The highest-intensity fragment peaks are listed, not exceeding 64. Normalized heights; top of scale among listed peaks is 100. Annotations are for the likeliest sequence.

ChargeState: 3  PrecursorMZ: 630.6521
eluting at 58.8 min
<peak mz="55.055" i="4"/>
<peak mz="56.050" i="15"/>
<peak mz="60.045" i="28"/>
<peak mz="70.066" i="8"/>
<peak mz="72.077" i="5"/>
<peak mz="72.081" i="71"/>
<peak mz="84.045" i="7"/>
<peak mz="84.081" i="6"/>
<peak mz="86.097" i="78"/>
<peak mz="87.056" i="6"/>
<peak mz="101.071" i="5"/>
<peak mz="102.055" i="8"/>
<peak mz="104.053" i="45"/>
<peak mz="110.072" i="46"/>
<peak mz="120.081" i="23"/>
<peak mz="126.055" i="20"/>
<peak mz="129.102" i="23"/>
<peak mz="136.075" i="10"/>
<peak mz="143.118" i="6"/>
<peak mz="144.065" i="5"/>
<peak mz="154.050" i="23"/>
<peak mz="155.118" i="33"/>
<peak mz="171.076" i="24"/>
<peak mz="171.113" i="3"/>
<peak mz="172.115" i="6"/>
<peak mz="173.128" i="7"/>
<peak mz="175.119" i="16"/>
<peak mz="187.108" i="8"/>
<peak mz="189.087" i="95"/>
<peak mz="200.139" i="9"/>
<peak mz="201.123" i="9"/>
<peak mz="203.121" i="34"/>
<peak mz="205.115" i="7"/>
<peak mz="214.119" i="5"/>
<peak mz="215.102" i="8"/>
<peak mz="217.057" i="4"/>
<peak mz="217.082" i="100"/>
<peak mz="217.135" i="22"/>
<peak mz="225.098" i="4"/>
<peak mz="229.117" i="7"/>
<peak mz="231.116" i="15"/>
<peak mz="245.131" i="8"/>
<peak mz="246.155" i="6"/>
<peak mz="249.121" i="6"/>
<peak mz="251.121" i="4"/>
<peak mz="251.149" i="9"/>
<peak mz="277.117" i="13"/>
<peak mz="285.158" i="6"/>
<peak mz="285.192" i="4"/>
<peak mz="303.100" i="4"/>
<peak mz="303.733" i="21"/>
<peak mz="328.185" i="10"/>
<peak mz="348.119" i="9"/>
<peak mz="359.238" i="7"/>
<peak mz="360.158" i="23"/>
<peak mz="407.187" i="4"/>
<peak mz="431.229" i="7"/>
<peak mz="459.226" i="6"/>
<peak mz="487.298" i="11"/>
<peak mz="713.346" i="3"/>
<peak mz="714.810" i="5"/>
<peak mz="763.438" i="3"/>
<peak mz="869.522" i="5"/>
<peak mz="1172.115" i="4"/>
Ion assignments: {"y1 +R": 175.119, "y2 +A": 246.155, "y3 +L": 359.238, "y4 +Q": 487.298, "y6 +YI": 763.438, "b2 +SE": 217.082, "b3 +M": 348.119, "y7-NH3^2": 431.229, "a1": 60.045, "a2": 189.087, "internal DV-CO": 187.108, "internal ID-CO": 201.123, "internal DV": 215.102, "internal MI-CO": 217.135, "internal HS": 225.098, "internal ID": 229.117, "internal MI": 245.131, "internal LH": 251.149, "internal IDV": 328.185, "internal MID": 360.158, "internal MIDV": 459.226, "Imm-V": 72.081, "Imm-E-H2O": 84.045, "Imm-L/I": 86.097, "Imm-Q": 101.071, "Imm-E": 102.055, "Imm-M": 104.053, "Imm-H": 110.072, "Imm-Y": 136.075}
Likeliest peptide: SEMIDVLHSDYIQLAR, fairly confident
Modified residues: none
Chemical formula: C82H132N22O27S
Explained intensity: 64%
Backbone bonds with an ion: 7 of 15
Species: Fructobacillus tropaeoli
Order not shown by the fragments: S1-E2, I4-D10, Y11-I12

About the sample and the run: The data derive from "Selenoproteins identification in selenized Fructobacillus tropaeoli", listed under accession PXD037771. The sample was sourced from Fructobacillus tropaeoli. Recorded for this sample: strain: CRL 2034; material: cell-free extract; medium: MRSf; time: 24 h growth; extract: size-exclusion chromatography selenium peak fraction, trypsin digest. Protease: trypsin. Spectra were recorded on Q Exactive HF using HCD fragmentation.